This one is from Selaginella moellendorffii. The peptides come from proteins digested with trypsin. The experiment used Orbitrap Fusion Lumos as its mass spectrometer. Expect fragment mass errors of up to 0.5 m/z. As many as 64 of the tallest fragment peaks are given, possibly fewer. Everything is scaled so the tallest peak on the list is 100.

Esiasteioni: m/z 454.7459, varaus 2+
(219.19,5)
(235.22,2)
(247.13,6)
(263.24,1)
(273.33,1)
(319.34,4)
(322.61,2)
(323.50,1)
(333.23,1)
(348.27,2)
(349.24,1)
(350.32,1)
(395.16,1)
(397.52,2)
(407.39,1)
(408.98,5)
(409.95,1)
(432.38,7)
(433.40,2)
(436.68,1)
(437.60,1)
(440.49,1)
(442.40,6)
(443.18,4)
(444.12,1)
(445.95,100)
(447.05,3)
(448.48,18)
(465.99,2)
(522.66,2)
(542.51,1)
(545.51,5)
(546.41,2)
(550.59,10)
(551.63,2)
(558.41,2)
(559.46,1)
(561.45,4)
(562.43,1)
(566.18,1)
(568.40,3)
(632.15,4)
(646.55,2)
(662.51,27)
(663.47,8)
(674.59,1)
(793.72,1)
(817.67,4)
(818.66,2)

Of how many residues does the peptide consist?
Length: 8 residues.

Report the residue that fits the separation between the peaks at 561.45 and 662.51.
The residue mass of threonine (T) is 101.05, which matches the gap of 101.06.

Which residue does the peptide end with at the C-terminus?
Arginine, R.

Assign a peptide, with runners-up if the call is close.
{"VFTLDTGR": "high, 90%"}

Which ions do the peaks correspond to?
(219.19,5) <a2+>
(235.22,2) <none>
(247.13,6) <b2+>
(263.24,1) <none>
(273.33,1) <none>
(319.34,4) <none>
(322.61,2) <none>
(323.50,1) <none>
(333.23,1) <none>
(348.27,2) <b3+>
(349.24,1) <none>
(350.32,1) <none>
(395.16,1) <none>
(397.52,2) <none>
(407.39,1) <none>
(408.98,5) <none>
(409.95,1) <none>
(432.38,7) <none>
(433.40,2) <none>
(436.68,1) <none>
(437.60,1) <none>
(440.49,1) <none>
(442.40,6) <none>
(443.18,4) <none>
(444.12,1) <none>
(445.95,100) <prec-H2O++>
(447.05,3) <none>
(448.48,18) <y4+>
(465.99,2) <none>
(522.66,2) <none>
(542.51,1) <none>
(545.51,5) <none>
(546.41,2) <none>
(550.59,10) <none>
(551.63,2) <none>
(558.41,2) <b5-H2O+>
(559.46,1) <none>
(561.45,4) <y5+>
(562.43,1) <y5+ iso1>
(566.18,1) <none>
(568.40,3) <none>
(632.15,4) <none>
(646.55,2) <none>
(662.51,27) <y6+>
(663.47,8) <y6+ iso1>
(674.59,1) <none>
(793.72,1) <none>
(817.67,4) <none>
(818.66,2) <none>

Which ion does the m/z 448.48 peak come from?
Peak at m/z 448.48, assigned y4+: the last 4 residues (DTGR), charge 1+.

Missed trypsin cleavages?
No site was missed.